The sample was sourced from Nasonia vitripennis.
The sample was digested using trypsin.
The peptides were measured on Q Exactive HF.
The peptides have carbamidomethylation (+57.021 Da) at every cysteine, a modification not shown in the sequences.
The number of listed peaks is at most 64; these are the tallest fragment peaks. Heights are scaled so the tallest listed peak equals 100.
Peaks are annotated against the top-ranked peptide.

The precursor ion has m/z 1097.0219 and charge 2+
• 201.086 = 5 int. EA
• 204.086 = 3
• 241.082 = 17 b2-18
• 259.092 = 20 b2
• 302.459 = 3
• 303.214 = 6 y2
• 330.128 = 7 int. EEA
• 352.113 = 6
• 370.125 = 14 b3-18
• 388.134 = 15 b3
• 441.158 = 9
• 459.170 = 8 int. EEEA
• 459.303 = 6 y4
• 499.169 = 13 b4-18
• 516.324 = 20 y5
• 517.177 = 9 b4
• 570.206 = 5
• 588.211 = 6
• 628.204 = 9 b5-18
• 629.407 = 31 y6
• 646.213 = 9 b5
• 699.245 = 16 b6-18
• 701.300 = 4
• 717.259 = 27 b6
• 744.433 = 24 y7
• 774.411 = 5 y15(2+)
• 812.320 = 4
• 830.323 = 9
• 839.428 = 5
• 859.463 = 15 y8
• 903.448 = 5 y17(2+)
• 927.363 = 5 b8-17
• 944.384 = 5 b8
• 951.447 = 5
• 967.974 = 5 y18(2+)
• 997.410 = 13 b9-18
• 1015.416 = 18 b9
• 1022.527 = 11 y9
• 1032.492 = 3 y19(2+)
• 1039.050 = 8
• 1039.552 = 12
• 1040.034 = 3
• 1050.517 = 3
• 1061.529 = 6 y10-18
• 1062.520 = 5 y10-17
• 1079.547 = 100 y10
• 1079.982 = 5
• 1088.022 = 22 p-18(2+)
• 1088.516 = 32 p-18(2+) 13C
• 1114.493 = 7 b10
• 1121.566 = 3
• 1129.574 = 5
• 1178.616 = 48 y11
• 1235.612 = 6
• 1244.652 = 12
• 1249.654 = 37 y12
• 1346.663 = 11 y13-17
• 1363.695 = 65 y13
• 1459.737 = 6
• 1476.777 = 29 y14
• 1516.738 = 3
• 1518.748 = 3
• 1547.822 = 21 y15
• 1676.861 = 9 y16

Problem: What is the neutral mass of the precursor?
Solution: With 1.00728 as the proton mass, (m/z − 1.00728) × 2 = 2192.029 Da.

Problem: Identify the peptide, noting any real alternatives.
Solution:
- EEEEEALNAVGYDDIGGVRK (99%)

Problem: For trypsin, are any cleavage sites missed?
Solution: 1 found, after R19.

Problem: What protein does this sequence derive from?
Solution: vesicle-fusing ATPase (A0A7M7G6V3), residues 190 to 209.